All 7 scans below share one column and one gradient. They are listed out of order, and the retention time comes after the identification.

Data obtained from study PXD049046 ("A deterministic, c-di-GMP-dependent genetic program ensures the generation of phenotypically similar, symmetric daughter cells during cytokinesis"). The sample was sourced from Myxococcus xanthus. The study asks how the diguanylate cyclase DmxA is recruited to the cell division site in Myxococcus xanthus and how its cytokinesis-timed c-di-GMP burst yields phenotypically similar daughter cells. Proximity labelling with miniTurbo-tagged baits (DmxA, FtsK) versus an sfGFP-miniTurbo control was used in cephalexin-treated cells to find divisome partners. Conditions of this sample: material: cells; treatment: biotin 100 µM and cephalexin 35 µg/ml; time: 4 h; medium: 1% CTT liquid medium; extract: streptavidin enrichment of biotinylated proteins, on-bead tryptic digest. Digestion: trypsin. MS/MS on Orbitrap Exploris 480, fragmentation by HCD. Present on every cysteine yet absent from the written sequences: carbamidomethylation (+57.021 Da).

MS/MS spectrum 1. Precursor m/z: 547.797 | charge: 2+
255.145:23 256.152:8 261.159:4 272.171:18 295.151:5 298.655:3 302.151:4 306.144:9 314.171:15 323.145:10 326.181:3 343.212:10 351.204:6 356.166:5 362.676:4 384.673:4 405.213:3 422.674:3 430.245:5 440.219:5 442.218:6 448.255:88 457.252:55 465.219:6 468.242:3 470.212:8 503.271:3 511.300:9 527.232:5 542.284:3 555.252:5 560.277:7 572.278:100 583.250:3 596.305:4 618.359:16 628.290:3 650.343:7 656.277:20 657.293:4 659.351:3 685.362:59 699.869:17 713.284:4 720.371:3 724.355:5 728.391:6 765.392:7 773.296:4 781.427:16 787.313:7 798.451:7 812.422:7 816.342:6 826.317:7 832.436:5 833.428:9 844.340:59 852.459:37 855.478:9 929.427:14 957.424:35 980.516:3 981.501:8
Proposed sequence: LEAYAVPFGK
Conf.: 99%
Other candidates: n/a
Peaks accounted for:
302.151: int PFG
306.144: int AYA
314.171: b3
351.204: y3
405.213: int AYAV
430.245: y4-H2O
448.255: y4
618.359: y6
781.427: y7
852.459: y8
981.501: y9
Elution time: 22.5 minutes

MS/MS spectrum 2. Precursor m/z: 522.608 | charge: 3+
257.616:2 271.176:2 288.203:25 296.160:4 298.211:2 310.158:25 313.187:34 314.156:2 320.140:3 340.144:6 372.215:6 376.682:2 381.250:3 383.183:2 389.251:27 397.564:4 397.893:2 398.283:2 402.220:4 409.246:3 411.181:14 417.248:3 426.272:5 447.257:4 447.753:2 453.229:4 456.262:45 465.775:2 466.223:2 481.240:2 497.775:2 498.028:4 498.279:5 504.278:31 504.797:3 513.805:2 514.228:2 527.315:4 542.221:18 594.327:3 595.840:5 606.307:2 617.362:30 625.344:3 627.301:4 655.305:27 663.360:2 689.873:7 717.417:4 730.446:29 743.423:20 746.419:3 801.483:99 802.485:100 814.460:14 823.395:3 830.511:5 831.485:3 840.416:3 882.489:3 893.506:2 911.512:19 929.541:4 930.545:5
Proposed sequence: MAHAMLPAK(bio)TIR
Conf.: 90%
Other candidates: n/a
Peaks accounted for:
271.176: y2-NH3
288.203: y2
340.144: b3
372.215: y4^2
376.682: b7^2
383.183: a4
389.251: y3
411.181: b4
447.257: y6-H2O^2
453.229: int HAML
456.262: y6^2
514.228: a5
542.221: b5
655.305: b6
743.423: y4
814.460: y5
823.395: b8
893.506: y6-H2O
911.512: y6
Elution time: 23.5 minutes

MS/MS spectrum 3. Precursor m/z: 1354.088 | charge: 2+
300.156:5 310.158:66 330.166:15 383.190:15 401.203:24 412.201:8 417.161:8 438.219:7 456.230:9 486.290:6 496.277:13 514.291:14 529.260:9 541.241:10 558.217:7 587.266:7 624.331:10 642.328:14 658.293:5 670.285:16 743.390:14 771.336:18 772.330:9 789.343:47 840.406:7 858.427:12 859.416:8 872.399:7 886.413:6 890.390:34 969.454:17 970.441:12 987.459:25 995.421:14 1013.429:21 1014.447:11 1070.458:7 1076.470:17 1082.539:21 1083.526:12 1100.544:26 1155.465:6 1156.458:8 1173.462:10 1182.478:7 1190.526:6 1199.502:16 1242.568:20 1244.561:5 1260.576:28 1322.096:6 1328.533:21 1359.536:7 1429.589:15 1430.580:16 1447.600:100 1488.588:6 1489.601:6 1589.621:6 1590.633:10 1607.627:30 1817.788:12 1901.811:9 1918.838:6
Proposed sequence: TLDALQTDELCPCNWTK(bio)GEET
Conf.: 90%
Other candidates: n/a
Peaks accounted for:
300.156: int LDA
330.166: b3
383.190: b4-H2O
401.203: b4
412.201: int K(bio)G
417.161: y4-H2O
438.219: int TK(bio)-H2O
456.230: int TK(bio)
486.290: a5
496.277: b5-H2O
514.291: b5
541.241: int K(bio)GE
624.331: b6-H2O
670.285: int K(bio)GEE
743.390: b7
771.336: y5-H2O
789.343: y5
840.406: b8-H2O
858.427: b8
890.390: y6
969.454: b9-H2O
970.441: b9-NH3
987.459: b9
1013.429: int PCNWTK(bio)
1076.470: y7
1082.539: b10-H2O
1083.526: b10-NH3
1100.544: b10
1190.526: y8
1242.568: b11-H2O
1260.576: b11
1429.589: y10-H2O
1430.580: y10-NH3
1447.600: y10
1589.621: y11-H2O
1590.633: y11-H2O isotope
1607.627: y11
1817.788: b15
1901.811: b16-NH3
1918.838: b16
Elution time: 31.8 minutes

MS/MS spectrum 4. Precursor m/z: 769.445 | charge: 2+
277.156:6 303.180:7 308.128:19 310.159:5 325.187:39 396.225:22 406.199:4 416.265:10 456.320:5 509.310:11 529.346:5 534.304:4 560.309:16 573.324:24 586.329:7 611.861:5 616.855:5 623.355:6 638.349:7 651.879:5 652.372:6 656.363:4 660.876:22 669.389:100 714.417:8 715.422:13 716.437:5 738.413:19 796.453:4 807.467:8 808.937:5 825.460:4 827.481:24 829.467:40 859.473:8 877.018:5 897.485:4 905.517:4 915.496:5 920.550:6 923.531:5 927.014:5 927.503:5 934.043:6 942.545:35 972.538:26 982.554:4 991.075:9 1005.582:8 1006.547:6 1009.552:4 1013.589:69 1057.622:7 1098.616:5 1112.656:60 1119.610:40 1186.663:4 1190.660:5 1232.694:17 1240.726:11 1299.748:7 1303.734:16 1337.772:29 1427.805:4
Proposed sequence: TVPQVAINWLLQR
Conf.: 99%
Other candidates: n/a
Peaks accounted for:
303.180: y2
325.187: int VPQ
396.225: int PQVA
416.265: y3
509.310: int PQVAI
529.346: y4
623.355: int PQVAIN
660.876: y11-NH3^2
669.389: y11^2
715.422: y5
829.467: y6
942.545: y7
1009.552: b9
1013.589: y8
1112.656: y9
1240.726: y10
1337.772: y11
Elution time: 37.0 minutes

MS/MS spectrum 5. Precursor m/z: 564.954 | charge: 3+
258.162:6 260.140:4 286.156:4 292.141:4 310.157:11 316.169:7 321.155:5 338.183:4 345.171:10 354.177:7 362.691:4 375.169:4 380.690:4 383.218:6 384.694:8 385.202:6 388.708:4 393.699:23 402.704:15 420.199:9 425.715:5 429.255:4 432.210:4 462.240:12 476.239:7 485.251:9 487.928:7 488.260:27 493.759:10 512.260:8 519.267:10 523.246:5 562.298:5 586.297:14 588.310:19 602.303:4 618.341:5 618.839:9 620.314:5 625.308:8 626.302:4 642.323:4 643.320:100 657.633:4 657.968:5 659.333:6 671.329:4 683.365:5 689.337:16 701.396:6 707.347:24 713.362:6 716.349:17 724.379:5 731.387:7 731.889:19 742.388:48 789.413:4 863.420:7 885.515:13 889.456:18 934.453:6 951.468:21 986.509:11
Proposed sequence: PGHQVTSPFVGTFYR
Conf.: 99%
Other candidates: n/a
Peaks accounted for:
260.140: b5^2
292.141: b3
321.155: y2-NH3
338.183: y2
345.171: b7-H2O^2
354.177: b7^2
362.691: y6-H2O^2
393.699: b8-H2O^2
402.704: b8^2
420.199: b4
476.239: b9^2
485.251: y3
493.759: y8^2
519.267: b5
586.297: y4
602.303: b6-H2O
620.314: b6
625.308: y5-H2O
643.320: y5
689.337: b7-H2O
707.347: b7
724.379: y6-H2O
742.388: y6
889.456: y7
951.468: b9
986.509: y8
Elution time: 24.5 minutes

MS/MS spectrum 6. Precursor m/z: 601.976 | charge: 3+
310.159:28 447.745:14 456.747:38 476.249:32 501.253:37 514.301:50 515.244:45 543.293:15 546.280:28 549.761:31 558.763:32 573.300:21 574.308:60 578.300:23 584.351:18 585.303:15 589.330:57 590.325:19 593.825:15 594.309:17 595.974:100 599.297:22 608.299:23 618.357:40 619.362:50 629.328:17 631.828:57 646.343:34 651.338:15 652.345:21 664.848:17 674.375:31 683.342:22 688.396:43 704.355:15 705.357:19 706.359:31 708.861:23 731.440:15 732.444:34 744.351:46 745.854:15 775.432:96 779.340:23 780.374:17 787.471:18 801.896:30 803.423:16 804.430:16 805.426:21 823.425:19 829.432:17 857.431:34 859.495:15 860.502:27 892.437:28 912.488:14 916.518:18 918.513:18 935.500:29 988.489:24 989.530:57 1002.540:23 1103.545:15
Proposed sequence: ASK(bio)HEIHSVLTEAR
Conf.: 90%
Other candidates: n/a
Peaks accounted for:
447.745: y8-H2O^2
456.747: y8^2
476.249: y4
515.244: b7^2
549.761: b8-H2O^2
558.763: b8^2
578.300: y13^3
589.330: y5
595.974: p-H2O^3
599.297: b9-H2O^2
608.299: b9^2
646.343: y11^2
664.848: b10^2
688.396: y6
706.359: b11-H2O^2
775.432: y7
779.340: b5
823.425: y12^2
892.437: b6
912.488: y8
Elution time: 21.7 minutes

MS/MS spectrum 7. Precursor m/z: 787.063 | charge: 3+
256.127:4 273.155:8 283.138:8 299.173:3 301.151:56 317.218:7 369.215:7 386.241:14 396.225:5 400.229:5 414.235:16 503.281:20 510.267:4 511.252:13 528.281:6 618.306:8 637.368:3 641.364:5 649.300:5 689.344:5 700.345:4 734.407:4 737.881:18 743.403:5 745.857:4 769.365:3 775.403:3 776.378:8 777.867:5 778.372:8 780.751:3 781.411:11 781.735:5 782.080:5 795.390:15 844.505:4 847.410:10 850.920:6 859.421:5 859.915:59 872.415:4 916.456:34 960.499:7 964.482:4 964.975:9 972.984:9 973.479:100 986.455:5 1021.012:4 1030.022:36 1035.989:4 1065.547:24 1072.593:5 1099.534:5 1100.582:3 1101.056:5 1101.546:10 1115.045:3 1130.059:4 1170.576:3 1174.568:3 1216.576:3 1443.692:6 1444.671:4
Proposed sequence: TGAAINIEDSGRVDIASAN(deam)GEAVK
Conf.: 99%
Other candidates: n/a
Peaks accounted for:
273.155: a4
283.138: b4-H2O
299.173: int AIN
301.151: b4
317.218: y3
386.241: a5
396.225: b5-H2O
400.229: int SGRV
414.235: b5
503.281: y5
510.267: b6-H2O
511.252: b6-NH3
528.281: b6
618.306: y6
641.364: b7
689.344: y7
700.345: b14^2
737.881: y15^2
776.378: y8
795.390: y16^2
847.410: y9
850.920: y17-H2O^2
859.915: y17^2
916.456: y18^2
960.499: y10
964.482: y19-H2O^2
964.975: y19-NH3^2
973.479: y19^2
1021.012: y20-H2O^2
1030.022: y20^2
1065.547: y21^2
1101.056: y22^2
Elution time: 21.0 minutes